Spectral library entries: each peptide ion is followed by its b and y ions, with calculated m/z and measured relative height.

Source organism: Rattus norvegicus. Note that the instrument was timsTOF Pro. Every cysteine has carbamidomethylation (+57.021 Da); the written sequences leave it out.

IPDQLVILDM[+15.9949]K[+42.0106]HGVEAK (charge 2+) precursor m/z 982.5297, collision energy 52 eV
218.150 55 [y2]
347.193 51 [y3]
446.261 100 [y4]
454.230 60 [b4]
503.282 32 [y5]
567.314 52 [b5]
640.341 32 [y6]
666.382 90 [b6]
779.466 41 [b7]
810.447 53 [y7]
892.550 47 [b8]
957.482 17 [y8]
1007.577 18 [b9]
1072.509 7 [y9]
1185.593 59 [y10]
1298.677 16 [y11]
1324.718 33 [b11]
1397.746 14 [y12]
1510.830 25 [y13]

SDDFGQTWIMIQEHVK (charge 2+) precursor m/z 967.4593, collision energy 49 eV
318.093 45 [b3]
465.162 65 [b4]
640.341 100 [y5]
650.242 46 [b6]
753.425 66 [y6]
884.466 35 [y7]
937.369 20 [b8]
997.550 50 [y8]
1050.453 36 [b9]
1183.629 40 [y9]

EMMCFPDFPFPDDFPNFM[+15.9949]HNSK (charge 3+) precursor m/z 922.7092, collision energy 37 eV
261.090 64 [b2]
392.131 76 [b3]
552.161 58 [b4]
699.230 34 [b5]
796.283 24 [b6]
854.875 15 [y14++]
911.310 35 [b7]
928.409 40 [y15++]
1034.449 96 [y17++]
1058.378 25 [b8]
1107.983 100 [y18++]
1187.998 70 [y19++]
1253.519 45 [y20++]
1302.499 8 [b10]

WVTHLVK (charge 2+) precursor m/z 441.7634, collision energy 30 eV
246.181 100 [y2]
286.155 99 [b2]
359.265 58 [y3]
496.324 65 [y4]
597.372 90 [y5]
696.440 47 [y6]

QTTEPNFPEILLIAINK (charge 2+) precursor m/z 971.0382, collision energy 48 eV
374.240 100 [y3]
445.277 27 [y4]
460.204 86 [b4]
558.361 70 [y5]
671.445 59 [y6]
784.529 38 [y7]
818.368 57 [b7]
1026.656 38 [y9]
1123.708 60 [y10]
1270.777 57 [y11]
1481.873 22 [y13]

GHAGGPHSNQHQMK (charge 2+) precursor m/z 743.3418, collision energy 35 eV
406.212 74 [y3]
543.271 100 [y4]
671.329 11 [y5]
701.311 76 [b8]
785.372 64 [y6]
943.413 73 [b10]
1080.472 36 [b11]
1291.596 36 [y12]

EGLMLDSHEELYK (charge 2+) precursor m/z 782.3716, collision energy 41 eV
310.176 73 [y2]
431.196 86 [b4]
544.280 71 [b5]
552.303 100 [y4]
681.345 29 [y5]
818.404 49 [y6]
883.398 51 [b8]
905.436 82 [y7]
1020.463 62 [y8]
1133.547 73 [y9]
1141.483 66 [b10]
1254.567 48 [b11]
1264.588 56 [y10]

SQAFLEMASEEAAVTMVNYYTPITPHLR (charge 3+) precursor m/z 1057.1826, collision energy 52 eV
287.135 81 [b3]
288.203 45 [y2]
434.203 92 [b4]
522.315 45 [y4]
547.287 40 [b5]
623.362 52 [y5]
676.330 28 [b6]
807.371 48 [b7]
878.408 39 [b8]
1146.570 100 [y20++]
1312.130 18 [y23++]
1442.206 57 [y25++]

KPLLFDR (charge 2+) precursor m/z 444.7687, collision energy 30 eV
339.239 25 [b3]
437.214 46 [y3]
550.298 67 [y4]
663.382 38 [y5]
714.419 9 [b6]
760.435 100 [y6]

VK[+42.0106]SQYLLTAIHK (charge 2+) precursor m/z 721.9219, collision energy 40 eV
270.181 13 [b2]
284.172 47 [y2]
357.213 54 [b3]
397.256 58 [y3]
468.293 100 [y4]
569.341 70 [y5]
648.335 17 [b5]
682.425 52 [y6]
761.419 32 [b6]
795.509 59 [y7]
874.503 14 [b7]
958.572 39 [y8]
1046.588 51 [b9]
1086.631 18 [y9]
1173.663 66 [y10]

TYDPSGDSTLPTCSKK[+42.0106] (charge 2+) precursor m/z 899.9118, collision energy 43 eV
380.145 69 [b3]
404.250 85 [y3]
477.198 34 [b4]
564.281 51 [y4]
665.329 40 [y5]
736.278 39 [b7]
762.381 64 [y6]
875.466 47 [y7]
924.358 28 [b9]
976.513 41 [y8]
1037.442 59 [b10]
1063.545 57 [y9]
1178.572 100 [y10]
1235.543 37 [b12]
1235.594 50 [y11]
1322.626 36 [y12]
1419.678 22 [y13]
1534.705 37 [y14]

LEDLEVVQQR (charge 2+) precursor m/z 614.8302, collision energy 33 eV
243.134 49 [b2]
303.178 44 [y2]
358.161 70 [b3]
431.236 89 [y3]
471.245 31 [b4]
530.305 93 [y4]
600.288 34 [b5]
629.373 95 [y5]
699.356 36 [b6]
758.416 89 [y6]
798.424 37 [b7]
871.500 25 [y7]
986.527 100 [y8]
1115.569 31 [y9]